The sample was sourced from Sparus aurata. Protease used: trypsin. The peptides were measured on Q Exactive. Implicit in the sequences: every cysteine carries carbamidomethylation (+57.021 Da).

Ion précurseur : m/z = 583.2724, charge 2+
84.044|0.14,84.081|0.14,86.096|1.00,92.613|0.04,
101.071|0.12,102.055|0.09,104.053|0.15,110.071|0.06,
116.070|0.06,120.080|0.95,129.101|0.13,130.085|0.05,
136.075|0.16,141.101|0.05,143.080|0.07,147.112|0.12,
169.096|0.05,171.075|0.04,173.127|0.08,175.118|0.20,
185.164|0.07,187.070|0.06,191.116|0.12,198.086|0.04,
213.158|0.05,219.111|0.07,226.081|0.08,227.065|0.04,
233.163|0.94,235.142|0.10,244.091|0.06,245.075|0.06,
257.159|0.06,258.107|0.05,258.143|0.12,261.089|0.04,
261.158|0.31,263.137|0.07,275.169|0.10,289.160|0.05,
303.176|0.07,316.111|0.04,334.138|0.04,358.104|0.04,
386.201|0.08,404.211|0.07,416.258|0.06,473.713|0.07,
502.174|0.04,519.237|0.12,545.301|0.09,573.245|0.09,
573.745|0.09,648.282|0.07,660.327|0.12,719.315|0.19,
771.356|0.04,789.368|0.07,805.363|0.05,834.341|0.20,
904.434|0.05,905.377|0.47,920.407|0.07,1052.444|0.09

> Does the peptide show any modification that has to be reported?
No.

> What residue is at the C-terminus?
K = lysine.

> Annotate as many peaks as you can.
147.11 (y1+ +K); 275.17 (y2+ +Q); 404.21 (y3+ +E); 519.24 (y4+ +D); 648.28 (y5+ +E); 719.32 (y6+ +A); 834.34 (y7+ +D); 905.38 (y8+ +A); 1052.44 (y9+ +F); 261.16 (b2+ +LF); 129.10 (y1-H2O+); 130.09 (y1-NH3+); 257.16 (y2-H2O+); 258.14 (y2-NH3+); 386.20 (y3-H2O+); 233.16 (a2+); 187.07 (int AD); 191.12 (int FA-CO); 219.11 (int FA); 227.07 (int ED-H2O); 245.08 (int ED); 258.11 (int EQ); 316.11 (int DAE); 334.14 (int FAD); 502.17 (int EDEQ); 84.04 (imm(E-H2O)); 84.08 (imm(K-NH3)); 86.10 (imm(L/I)); 101.07 (imm(Q)); 102.06 (imm(E)); 120.08 (imm(F))

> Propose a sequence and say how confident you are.
LFADAEDEQK [secure, 99%]
Likely also present: QDMEDEIQR (2+, m/z 582.25): 175.12 (y1+); 244.09 (b2+); 303.18 (y2+); 416.26 (y3+); 545.30 (y4+); 660.33 (y5+); 789.37 (y6+); 920.41 (y7+)